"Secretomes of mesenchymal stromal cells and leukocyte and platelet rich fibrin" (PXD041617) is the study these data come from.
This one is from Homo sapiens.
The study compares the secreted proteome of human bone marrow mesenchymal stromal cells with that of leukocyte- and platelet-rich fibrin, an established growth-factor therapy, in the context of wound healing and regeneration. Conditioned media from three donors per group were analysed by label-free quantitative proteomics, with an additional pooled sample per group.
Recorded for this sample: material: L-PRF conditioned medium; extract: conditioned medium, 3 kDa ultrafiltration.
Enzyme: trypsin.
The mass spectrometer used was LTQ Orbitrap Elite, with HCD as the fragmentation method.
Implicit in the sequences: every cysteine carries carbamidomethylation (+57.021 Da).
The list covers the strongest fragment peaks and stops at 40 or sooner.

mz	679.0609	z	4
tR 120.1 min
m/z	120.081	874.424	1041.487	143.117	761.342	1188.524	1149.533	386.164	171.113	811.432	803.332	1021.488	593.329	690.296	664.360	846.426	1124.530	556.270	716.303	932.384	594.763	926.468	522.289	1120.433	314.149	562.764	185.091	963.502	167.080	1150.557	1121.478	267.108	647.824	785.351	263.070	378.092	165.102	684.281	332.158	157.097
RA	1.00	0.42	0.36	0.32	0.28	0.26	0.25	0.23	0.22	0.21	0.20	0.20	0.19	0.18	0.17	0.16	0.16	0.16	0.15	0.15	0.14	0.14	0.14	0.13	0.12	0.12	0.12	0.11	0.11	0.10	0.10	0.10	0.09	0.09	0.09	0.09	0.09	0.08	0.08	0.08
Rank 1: FRCPEALFQPSFLGMESCGIHET
Confidence: high, 99%
Modifications: only the fixed ones | Monoisotopic mass: 2712.2135 Da | Matched intensity: 63% | Observed mass: 2712.214 Da | Specificity: one end was not made by the enzyme | Order taken from the database: F1-E5, P10-L13, G14-M15, G19-I20, H21-T23
Marked peaks:
- imm(F), 120.081
- b7+, 874.424
- int(LG-CO), 143.117
- b6+, 761.342
- b9+, 1149.533
- y3+, 386.164
- int(LG), 171.113
- y7+, 803.332
- b8+, 1021.488
- b5+, 690.296
- a7+, 846.426
- y5+, 556.270
- y6+, 716.303
- y8+, 932.384
- y10+, 1120.433
- int(PSF-H2O), 314.149
- int(PS), 185.091
- int(PS-H2O), 167.080
- int(HE), 267.108
- int(PSF), 332.158
- int(PS-CO), 157.097